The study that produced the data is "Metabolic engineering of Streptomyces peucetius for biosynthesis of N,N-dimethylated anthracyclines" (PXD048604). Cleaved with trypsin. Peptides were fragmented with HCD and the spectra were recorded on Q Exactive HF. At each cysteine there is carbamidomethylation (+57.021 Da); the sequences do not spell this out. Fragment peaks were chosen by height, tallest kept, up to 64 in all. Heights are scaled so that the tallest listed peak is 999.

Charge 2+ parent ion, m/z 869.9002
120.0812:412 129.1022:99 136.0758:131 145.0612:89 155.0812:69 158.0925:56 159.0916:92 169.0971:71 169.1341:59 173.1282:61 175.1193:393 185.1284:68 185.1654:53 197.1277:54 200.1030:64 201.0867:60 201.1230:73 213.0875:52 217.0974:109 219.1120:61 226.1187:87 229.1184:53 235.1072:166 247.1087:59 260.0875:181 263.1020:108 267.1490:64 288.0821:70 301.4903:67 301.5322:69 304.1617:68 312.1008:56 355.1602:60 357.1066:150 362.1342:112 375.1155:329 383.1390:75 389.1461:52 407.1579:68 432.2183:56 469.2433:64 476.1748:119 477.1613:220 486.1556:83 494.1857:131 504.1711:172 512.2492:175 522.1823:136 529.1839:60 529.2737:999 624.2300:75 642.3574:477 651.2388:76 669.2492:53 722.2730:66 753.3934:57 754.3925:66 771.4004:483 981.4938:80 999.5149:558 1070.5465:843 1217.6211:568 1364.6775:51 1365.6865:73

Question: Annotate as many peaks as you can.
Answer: {"175.1193": "y1", "304.1617": "y2", "432.2183": "y4", "529.2737": "y5", "642.3574": "y6", "771.4004": "y7", "999.5149": "y9", "1070.5465": "y10", "1217.6211": "y11", "1364.6775": "y12", "145.0612": "b2", "260.0875": "b3", "375.1155": "b4", "522.1823": "b5", "669.2492": "b6", "158.0925": "y1-NH3", "512.2492": "y5-NH3", "753.3934": "y7-H2O", "981.4938": "y9-H2O", "357.1066": "b4-H2O", "504.1711": "b5-H2O", "651.2388": "b6-H2O", "722.2730": "b7-H2O", "494.1857": "a5", "155.0812": "PG internal", "201.0867": "AE internal", "201.1230": "EV-CO internal", "219.1120": "FA internal", "226.1187": "PGA internal", "229.1184": "EV internal", "235.1072": "DF-CO internal", "263.1020": "DF internal", "288.0821": "GDD internal", "355.1602": "PGAE internal", "120.0812": "imm F", "1365.6865": "y12 iso1"}

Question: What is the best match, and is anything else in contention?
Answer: SGDDFFAEVELPGAER
Confidence: 99%